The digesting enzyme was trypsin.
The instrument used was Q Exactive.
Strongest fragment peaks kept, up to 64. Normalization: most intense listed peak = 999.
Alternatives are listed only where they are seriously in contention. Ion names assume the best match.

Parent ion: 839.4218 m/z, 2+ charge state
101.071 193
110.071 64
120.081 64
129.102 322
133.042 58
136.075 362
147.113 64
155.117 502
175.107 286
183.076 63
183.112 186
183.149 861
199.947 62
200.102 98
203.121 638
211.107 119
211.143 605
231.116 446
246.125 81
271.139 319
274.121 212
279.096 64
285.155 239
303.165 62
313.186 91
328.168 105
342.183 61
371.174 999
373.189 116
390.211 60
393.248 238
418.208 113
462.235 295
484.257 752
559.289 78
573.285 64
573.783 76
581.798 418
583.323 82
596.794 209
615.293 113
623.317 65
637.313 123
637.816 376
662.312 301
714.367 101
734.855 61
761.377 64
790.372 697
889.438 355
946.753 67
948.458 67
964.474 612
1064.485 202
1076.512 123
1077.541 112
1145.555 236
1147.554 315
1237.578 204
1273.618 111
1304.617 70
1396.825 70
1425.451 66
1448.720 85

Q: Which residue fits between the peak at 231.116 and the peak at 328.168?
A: The spacing of 97.052 matches proline (P), whose residue mass is 97.053.

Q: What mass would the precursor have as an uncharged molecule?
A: The m/z less the proton mass (1.00728), all multiplied by 2, is 1676.829 Da.

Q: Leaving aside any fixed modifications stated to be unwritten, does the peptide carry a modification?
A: Yes: carbamidomethylation on C5.

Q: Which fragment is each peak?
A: 175.107 y2 +VG; 303.165 y3 +Q; 964.474 y9; 1077.541 y10 +L; 1237.578 y11 +C(cam); 231.116 b2 +VM; 328.168 b3 +P; 714.367 b6 +IC(cam)L; 1304.617 b11; 285.155 y3-H2O; 203.121 a2; 313.186 int(PSK); 342.183 int(MPI); 371.174 int(PIC(cam)); 462.235 int(YAQV); 484.257 int(PIC(cam)L); 662.312 int(PSKDYA); 101.071 imm(Q); 133.042 imm(C(cam)); 136.075 imm(Y)

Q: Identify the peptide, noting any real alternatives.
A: VMPIC(cam)LPSKDYAQVG (0.99)

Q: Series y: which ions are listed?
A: y2, y3, y9, y10 and y11.